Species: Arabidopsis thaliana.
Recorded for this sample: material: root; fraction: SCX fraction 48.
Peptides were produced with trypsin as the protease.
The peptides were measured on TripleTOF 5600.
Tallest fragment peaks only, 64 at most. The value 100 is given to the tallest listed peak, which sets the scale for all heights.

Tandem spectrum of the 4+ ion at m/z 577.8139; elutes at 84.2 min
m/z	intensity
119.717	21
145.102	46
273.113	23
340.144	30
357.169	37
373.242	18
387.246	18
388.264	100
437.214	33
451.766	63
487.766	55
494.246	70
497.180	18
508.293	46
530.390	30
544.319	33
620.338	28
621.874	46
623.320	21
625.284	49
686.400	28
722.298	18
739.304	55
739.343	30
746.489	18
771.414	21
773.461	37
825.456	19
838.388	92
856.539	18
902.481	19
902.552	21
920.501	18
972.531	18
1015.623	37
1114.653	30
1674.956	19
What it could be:
#1 [iTRAQ4plex]-K[iTRAQ4plex]INEEIVQEVVNMGFDR (very high, 99%)
Modified residues: an iTRAQ 4-plex tag on the N-terminus and an iTRAQ 4-plex tag on K1; Chemical formula: C95[13C]6H166N26[15N]2O31S; Precursor mass error: +5.6 ppm; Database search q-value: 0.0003; Observed mass: 2307.226 Da
Fragment ions: 437.214 = y3, 625.284 = y5, 838.388 = y7, 530.390 = b2, 773.461 = b4, 387.246 = b4^2+, 451.766 = b5^2+, 1114.653 = b7, 621.874 = b8^2+, 686.400 = b9^2+, 722.298 = y6-NH3